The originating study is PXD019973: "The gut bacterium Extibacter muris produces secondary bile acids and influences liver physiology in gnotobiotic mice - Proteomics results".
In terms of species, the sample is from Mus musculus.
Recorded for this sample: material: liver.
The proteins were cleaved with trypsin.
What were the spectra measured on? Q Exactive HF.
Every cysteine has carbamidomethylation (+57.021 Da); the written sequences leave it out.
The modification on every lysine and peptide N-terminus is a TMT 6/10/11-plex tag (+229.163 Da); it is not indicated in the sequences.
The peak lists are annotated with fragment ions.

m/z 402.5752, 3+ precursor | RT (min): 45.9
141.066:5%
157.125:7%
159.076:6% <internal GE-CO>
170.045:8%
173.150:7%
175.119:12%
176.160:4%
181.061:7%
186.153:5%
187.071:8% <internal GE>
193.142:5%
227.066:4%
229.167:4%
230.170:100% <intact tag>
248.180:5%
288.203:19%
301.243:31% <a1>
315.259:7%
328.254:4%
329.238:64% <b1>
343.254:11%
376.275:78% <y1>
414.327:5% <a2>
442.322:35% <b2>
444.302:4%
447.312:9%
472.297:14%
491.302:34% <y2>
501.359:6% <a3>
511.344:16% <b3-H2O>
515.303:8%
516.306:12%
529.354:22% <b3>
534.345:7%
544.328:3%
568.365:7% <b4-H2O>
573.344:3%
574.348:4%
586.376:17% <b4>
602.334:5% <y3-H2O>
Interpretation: VLSGEDK
Confidence: high
Modified residues: only the fixed ones | Theoretical neutral mass: 1204.7069 Da | Precursor mass error: -2.6 ppm | Matched intensity: 71% | Measured neutral mass: 1204.704 Da | Residues whose order the peaks leave open: none